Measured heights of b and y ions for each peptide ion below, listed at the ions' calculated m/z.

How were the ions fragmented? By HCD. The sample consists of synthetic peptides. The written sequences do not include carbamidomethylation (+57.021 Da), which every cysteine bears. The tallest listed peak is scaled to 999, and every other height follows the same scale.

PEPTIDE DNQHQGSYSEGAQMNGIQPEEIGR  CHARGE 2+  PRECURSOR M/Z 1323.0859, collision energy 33
175.119, 131 (y1)
232.140, 206 (y2)
345.224, 193 (y3)
358.136, 117 (b3)
474.267, 186 (y4)
495.195, 493 (b4)
623.253, 289 (b5)
700.362, 999 (y6)
828.421, 198 (y7)
1499.727, 133 (y14)

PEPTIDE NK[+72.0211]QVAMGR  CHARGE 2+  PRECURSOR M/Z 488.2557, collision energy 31
175.119, 295 (y1)
217.613, 20 (y4^2)
232.140, 115 (y2)
315.166, 675 (b2)
363.181, 131 (y3)
401.200, 7 (b7^2)
431.234, 166 (y7^2)
434.218, 479 (y4)
443.225, 122 (b3)
533.286, 674 (y5)
542.293, 23 (b4)
613.330, 7 (b5)
661.345, 999 (y6)
861.461, 41 (y7)

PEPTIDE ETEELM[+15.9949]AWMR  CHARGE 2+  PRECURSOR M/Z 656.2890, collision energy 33
175.119, 617 (y1)
231.098, 355 (b2)
306.159, 517 (y2)
360.140, 112 (b3)
412.201, 84 (y6^2)
489.183, 50 (b4)
492.239, 463 (y3)
563.276, 999 (y4)
710.311, 737 (y5)
823.395, 544 (y6)
952.438, 330 (y7)
1081.480, 349 (y8)
1182.528, 34 (y9)

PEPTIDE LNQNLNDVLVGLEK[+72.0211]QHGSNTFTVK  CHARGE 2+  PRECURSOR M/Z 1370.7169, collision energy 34
147.113, 489 (y1)
228.134, 921 (b2)
347.229, 447 (y3)
356.193, 365 (b3)
470.236, 318 (b4)
853.441, 706 (y8)
990.500, 999 (y9)
1318.675, 483 (y11)
1617.823, 684 (y14)

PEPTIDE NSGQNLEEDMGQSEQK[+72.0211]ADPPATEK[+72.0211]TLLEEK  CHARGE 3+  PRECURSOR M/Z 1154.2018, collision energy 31
147.113, 196 (y1)
202.082, 9 (b2)
259.104, 30 (b3)
276.155, 213 (y2)
387.162, 31 (b4)
405.198, 69 (y3)
501.205, 13 (b5)
518.282, 104 (y4)
614.289, 137 (b6)
617.332, 10 (y10^2)
665.859, 26 (y11^2)
714.385, 999 (y12^2)
732.414, 47 (y6)
743.332, 91 (b7)
771.898, 31 (y13^2)
872.374, 13 (b8)
924.389, 62 (b16^2)
932.530, 56 (y7)
987.401, 39 (b9)
1061.573, 35 (y8)
1118.442, 50 (b10)
1162.620, 48 (y9)
1237.602, 19 (y21^2)
1303.522, 49 (b12)
1330.710, 137 (y11)
1390.554, 9 (b13)
1427.763, 411 (y12)
1537.722, 6 (y26^2)
1542.790, 39 (y13)
1613.827, 98 (y14)
1647.655, 8 (b15)